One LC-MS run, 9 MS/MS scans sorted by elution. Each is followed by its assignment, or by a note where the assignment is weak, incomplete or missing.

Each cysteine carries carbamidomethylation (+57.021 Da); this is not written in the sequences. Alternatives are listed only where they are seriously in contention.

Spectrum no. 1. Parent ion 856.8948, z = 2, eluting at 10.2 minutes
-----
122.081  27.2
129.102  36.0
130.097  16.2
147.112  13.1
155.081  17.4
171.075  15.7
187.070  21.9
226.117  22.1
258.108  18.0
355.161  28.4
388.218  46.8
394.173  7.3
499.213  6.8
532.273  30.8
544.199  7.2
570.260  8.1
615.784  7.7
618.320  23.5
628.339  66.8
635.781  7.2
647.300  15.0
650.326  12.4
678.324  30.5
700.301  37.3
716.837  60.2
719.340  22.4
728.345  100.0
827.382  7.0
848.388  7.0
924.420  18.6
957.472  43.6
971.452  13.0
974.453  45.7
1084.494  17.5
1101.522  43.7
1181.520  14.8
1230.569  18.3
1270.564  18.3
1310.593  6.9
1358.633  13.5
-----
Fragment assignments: y1+ +K (147.112); y4+ +P(+15.99)GA (388.218); y6+ +GS (532.273); y7+ +D (647.300); y10+ +PGR (957.472); y12+ +GS (1101.522); y13+ +E (1230.569); y13++ (615.784); y15+ +GA (1358.633); y16++ +P (728.345); b2+ +EG (187.070); b3+ +A (258.108); b4+ +P (355.161); b13+ (1181.520); y1-H2O+ (129.102); y12-NH3+ (1084.494); y16-H2O++ (719.340); b5-H2O+ (394.173); prec-NH3++ (848.388); int(PG) (155.081); int(P(+15.99)G) (171.075); int(GAP) (226.117); int(PGAEGS) (499.213); int(PGRDGS) (570.260)
Possible identities:
- EGAPGAEGSPGRDGSP(+15.99)GAK: 70%
- none of these: 30%

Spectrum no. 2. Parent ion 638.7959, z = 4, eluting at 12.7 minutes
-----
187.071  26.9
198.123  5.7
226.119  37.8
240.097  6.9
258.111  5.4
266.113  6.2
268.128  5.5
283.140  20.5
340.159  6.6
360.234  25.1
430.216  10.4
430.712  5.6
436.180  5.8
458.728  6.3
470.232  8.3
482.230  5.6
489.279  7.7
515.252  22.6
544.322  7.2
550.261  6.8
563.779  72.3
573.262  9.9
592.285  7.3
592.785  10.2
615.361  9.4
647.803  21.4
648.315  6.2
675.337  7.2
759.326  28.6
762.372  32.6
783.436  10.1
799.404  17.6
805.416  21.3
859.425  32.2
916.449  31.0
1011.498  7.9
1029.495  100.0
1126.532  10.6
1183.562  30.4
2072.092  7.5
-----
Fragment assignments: y3+ +GKR (360.234); y4+ +E (489.279); y6+ +GE (675.337); y7+ +S (762.372); y8+ +P (859.425); y8++ (430.216); y9+ +G (916.449); y9++ (458.728); y10+ +P(+15.99) (1029.495); y10++ (515.252); y11+ +P (1126.532); y11++ (563.779); y12+ +G (1183.562); y12++ (592.285); y14+++ +PQ (470.232); b2+ +GE (187.071); b6+ (573.262); b8+ +GE (759.326); y10-H2O+ (1011.498); y13-NH3++ (647.803); int(PQ-CO) (198.123); int(PQ) (226.119); int(GPP(+15.99)) (268.128); int(GPQ) (283.140); int(GPQG) (340.159); int(PQGPP(+15.99)G) (550.261); y12++ isotope (592.785)
Possible identities:
- GESGNKGEP(+15.99)GSAGPQGPP(+15.99)GPSGEEGKR: 65%
- none of these: 35%

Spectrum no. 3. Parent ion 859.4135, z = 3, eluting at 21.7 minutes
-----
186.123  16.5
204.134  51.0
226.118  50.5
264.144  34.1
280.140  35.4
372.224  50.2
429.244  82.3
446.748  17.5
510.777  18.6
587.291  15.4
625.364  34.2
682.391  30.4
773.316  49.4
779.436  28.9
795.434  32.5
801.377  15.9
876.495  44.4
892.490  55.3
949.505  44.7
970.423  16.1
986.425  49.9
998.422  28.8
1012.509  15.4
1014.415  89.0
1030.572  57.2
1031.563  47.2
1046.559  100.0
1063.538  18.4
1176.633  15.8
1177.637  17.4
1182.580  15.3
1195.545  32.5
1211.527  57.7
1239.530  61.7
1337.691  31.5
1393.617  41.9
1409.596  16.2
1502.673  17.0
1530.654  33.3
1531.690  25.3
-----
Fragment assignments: y2+ +GK (204.134); y4+ +PA (372.224); y5+ +G (429.244); y7+ +PV (625.364); y8+ +G (682.391); y9+ +P(+15.99) (795.434); y10+ +P (892.490); y10++ (446.748); y11+ +G (949.505); y12+ +P (1046.559); y15+ +PGH (1337.691); b8+ (773.316); b11+ +P(+15.99)GA (1014.415); b14+ +PGA (1239.530); b16+ +PG (1393.617); b17+ +H (1530.654); y2-H2O+ (186.123); a11+ (986.425); a17+ (1502.673); int(GAP) (226.118)
Possible identities:
- GDRGENGSP(+15.99)GAPGAPGHPGPP(+15.99)GPVGPAGK: 25%
- GDRGENGSPGAP(+15.99)GAPGHPGPP(+15.99)GPVGPAGK: 10%
- none of these: 65%

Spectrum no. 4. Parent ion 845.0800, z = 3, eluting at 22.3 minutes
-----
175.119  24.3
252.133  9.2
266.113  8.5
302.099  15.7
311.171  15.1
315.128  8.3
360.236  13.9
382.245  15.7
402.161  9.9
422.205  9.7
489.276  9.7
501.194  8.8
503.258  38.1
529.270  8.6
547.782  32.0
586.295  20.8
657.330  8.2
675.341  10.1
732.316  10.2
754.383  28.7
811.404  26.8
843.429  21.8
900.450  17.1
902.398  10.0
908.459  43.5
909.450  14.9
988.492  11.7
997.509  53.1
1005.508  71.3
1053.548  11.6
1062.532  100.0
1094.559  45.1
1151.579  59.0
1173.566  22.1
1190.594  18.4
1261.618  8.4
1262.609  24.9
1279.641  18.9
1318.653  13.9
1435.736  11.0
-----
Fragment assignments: y1+ +R (175.119); y3+ +GK (360.236); y4+ +E (489.276); y6+ +GE (675.341); y8+ +PA (843.429); y9+ +G (900.450); y10+ +P (997.509); y11+ +P (1094.559); y11++ (547.782); y12+ +G (1151.579); y13+ +Q (1279.641); y15+ +GV (1435.736); y19++ (909.450); b5+ (402.161); y6-H2O+ (657.330); y13-H2O+ (1261.618); y13-NH3+ (1262.609); int(GPP) (252.133)
Possible identities:
- GDTGAKGEP(+15.99)GP(+15.99)VGVQGPPGPAGEEGKR: 55%
- none of these: 45%

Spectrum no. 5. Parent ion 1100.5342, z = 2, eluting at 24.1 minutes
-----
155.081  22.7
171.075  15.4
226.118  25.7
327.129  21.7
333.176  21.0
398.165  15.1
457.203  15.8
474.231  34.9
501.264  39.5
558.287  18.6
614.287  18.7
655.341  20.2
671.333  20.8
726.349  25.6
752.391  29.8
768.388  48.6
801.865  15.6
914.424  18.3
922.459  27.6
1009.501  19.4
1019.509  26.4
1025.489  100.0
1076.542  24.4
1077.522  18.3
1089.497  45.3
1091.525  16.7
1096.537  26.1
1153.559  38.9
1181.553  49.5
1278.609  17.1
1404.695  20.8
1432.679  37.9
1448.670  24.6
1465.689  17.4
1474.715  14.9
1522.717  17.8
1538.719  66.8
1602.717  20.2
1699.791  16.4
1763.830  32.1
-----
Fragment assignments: y3+ +GEK (333.176); y5+ +PA (501.264); y6+ +G (558.287); y7+ +P(+15.99) (671.333); y8+ +P (768.388); y10+ +PG (922.459); y11+ +P (1019.509); y12+ +G (1076.542); y16+ (1474.715); b8+ (726.349); b13+ (1181.553); b14+ +P (1278.609); b16+ +PG (1432.679); b19+ +PP(+15.99)G (1699.791); b4-H2O+ (327.129); a13+ (1153.559); prec-H2O++ (1091.525); int(GPA) (226.118)
Possible identities:
- GETGPAGRP(+15.99)GEVGPPGPP(+15.99)GPAGEK: 35%
- none of these: 65%

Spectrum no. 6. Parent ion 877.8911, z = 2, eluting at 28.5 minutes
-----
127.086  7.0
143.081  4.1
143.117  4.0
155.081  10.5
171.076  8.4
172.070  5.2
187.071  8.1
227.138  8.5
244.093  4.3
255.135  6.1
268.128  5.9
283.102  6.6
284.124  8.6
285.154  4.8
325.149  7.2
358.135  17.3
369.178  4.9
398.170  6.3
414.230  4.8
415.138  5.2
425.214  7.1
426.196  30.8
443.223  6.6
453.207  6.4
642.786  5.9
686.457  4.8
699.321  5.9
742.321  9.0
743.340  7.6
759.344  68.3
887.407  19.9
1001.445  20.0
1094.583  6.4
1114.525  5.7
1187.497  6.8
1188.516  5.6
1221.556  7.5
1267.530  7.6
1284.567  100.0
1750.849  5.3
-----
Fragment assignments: y7+ (759.344); y9+ +GA (887.407); y10+ +N (1001.445); y12+ +GE (1187.497); y13+ +P (1284.567); y13++ (642.786); y14++ +L (699.321); b2+ +GE (187.071); b4+ +NG (358.135); y7-NH3+ (742.321); y13-NH3+ (1267.530); b3-H2O+ (283.102); b5-H2O+ (453.207); int(PG-CO) (127.086); int(P(+15.99)G-CO) (143.081); int(PG) (155.081); int(P(+15.99)G) (171.076); int(NG) (172.070); int(EN) (244.093); int(P(+15.99)GP) (268.128); int(PGE) (284.124); int(NGL) (285.154)
Possible identities:
- GENGLPGENGAP(+15.99)GPM(+15.99)GP(+15.99)R: 20%
- GENGLPGENGAP(+15.99)GP(+15.99)MGP(+15.99)R: 10%
- GENGLPGENGAP(+15.99)GP(+15.99)M(+15.99)GPR: 5%
- none of these: 65%

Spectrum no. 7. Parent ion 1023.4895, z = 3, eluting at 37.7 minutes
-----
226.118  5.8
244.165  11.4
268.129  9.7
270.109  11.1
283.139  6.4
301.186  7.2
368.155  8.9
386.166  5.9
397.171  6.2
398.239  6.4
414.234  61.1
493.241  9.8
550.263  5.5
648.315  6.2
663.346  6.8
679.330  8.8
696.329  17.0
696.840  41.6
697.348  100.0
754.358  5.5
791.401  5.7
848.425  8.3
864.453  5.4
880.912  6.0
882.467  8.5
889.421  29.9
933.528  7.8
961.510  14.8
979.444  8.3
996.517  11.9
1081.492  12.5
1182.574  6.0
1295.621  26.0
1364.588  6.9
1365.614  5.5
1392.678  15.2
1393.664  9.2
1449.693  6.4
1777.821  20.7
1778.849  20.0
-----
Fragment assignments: y2+ +PK (244.165); y3+ +G (301.186); y4+ +P(+15.99) (414.234); y7+ +PGE (697.348); y9+ +GK (882.467); y10+ +N (996.517); y12+ +GE (1182.574); y13+ +P(+15.99) (1295.621); y13++ (648.315); y14+ +P (1392.678); y14++ (696.840); y15+ +G (1449.693); y19+ (1777.821); y19++ (889.421); y9-H2O+ (864.453); y19-NH3++ (880.912); int(PQ) (226.118); int(GPP(+15.99)) (268.129); int(GPQ) (283.139); int(P(+15.99)GTGG) (386.166); int(PP(+15.99)GE) (397.171); int(PP(+15.99)GPQ) (493.241); int(PP(+15.99)GPQG) (550.263)
Possible identities:
- GDTGPP(+15.99)GPQGLQGLP(+15.99)GTGGPP(+15.99)GENGKPGEP(+15.99)GPK: 35%
- none of these: 65%

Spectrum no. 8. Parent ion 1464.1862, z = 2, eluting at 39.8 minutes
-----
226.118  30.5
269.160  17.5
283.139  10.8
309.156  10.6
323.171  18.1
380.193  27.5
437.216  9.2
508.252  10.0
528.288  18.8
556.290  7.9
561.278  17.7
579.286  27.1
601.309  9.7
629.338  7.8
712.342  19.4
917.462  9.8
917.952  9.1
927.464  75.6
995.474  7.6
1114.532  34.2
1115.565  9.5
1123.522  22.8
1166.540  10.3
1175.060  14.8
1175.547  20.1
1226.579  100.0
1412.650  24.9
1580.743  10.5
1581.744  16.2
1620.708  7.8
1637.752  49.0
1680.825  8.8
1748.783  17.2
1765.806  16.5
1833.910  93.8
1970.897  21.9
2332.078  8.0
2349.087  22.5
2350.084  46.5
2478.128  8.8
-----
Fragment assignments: y6+ (528.288); y7+ +T (629.338); y10+ +P(+15.99)GQ (927.464); y13+ +P(+15.99)GE (1226.579); y15+ +GE (1412.650); y17+ +PA (1580.743); y18+ +G (1637.752); y19+ +Q (1765.806); y25+ (2349.087); b4+ (309.156); b5+ +A (380.193); b7+ +AG (508.252); b8+ +A (579.286); y19-NH3+ (1748.783); y25-NH3+ (2332.078); y25-NH3++ (1166.540); b8-H2O+ (561.278); int(PQ) (226.118); int(GPQ) (283.139); int(PPGA) (323.171); int(PGPQG) (437.216); y17+ isotope (1581.744); y25+ isotope (2350.084)
Possible identities:
- GPPGAAGAPGPQGFQGPAGEP(+15.99)GEP(+15.99)GQTGPAGAR: 40%
- none of these: 60%

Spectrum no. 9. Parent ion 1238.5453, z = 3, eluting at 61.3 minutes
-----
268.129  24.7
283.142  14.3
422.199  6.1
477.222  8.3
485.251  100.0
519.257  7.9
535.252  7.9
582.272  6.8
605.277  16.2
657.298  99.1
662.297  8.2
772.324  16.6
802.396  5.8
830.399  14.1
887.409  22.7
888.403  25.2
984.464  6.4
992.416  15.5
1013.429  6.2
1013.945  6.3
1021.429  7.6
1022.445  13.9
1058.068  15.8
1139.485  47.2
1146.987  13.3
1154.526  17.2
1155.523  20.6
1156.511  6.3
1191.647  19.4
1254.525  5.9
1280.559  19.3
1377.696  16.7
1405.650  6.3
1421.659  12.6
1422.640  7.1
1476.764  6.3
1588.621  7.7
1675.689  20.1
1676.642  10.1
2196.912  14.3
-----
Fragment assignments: y3+ +FYR (485.251); y5+ +GD (657.298); y6+ +D (772.324); y8+ +GY (992.416); y9+ +F (1139.485); y10+ +D (1254.525); y14+ (1588.621); y15+ +S (1675.689); y19++ (1021.429); y22++ +PPG (1146.987); y25++ +PP(+15.99)G (1280.559); b3+ +GPQ (283.142); b5+ +GH (477.222); b6+ +Q (605.277); b7+ +G (662.297); b9+ +PA (830.399); b10+ +G (887.409); b11+ +P (984.464); b13+ +P(+15.99)G (1154.526); b16+ +PP(+15.99)G (1421.659); y4-H2O+ (582.272); a9+ (802.396); int(GPP(+15.99)) (268.129); int(PP(+15.99)GPPG) (519.257); int(PP(+15.99)GPP(+15.99)G) (535.252); b13+ isotope (1155.523)
Possible identities:
- GPQGHQGPAGPP(+15.99)GPP(+15.99)GPPGPP(+15.99)GVSGGGYDFGYDGDFYR: 20%
- GPQGHQGPAGPP(+15.99)GPP(+15.99)GPP(+15.99)GPPGVSGGGYDFGYDGDFYR: 15%
- none of these: 65%

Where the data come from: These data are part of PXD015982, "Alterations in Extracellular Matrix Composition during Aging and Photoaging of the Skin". Source species: Homo sapiens. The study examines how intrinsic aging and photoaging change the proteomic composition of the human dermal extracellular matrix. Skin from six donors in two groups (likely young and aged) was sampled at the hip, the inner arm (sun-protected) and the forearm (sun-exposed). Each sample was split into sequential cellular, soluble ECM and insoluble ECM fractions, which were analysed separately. Cryo-milled skin was extracted step-wise into a cellular fraction (NaCl/CHAPS), a soluble ECM fraction (chaotrope) and an insoluble ECM fraction (CNBr digest). Each fraction was digested by FASP with trypsin and analysed by nanoLC C18 120-min gradient on an LTQ Orbitrap Velos with top-20 CID. Experimental condition: material: skin, forearm (sun-exposed); extract: insoluble ECM fraction (CNBr digest). The proteins had been digested by trypsin. The instrument was LTQ Orbitrap Velos, and the fragmentation method was HCD.